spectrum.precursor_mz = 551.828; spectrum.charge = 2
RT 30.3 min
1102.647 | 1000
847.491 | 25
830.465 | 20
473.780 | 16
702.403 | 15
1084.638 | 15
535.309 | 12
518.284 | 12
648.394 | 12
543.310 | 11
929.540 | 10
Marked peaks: y9++ = 473.780 | y4-NH3+ = 518.284 | y4+ = 535.309 | precursor-NH3++ = 543.310 | y5+ = 648.394 | y6-NH3+ = 702.403 | y8-NH3+ = 830.465 | y8+ = 847.491 | y9-NH3+ = 929.540 | precursor+ = 1102.647
Sequence: GVVGAALGFRR
Posterior probability: 90%
Next best: none close
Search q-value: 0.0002
Taxon: Bos taurus
Neutral mass: 1101.641 Da

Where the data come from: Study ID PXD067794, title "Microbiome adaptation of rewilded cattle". The specimen is from Bos taurus. Experimental condition: material: feces; setting: rewilded free-ranging herd, forest and coastal foraging; extract: microbial cell protein, in-gel tryptic digest. The peptides come from proteins digested with trypsin. The measurements were made on timsTOF Pro.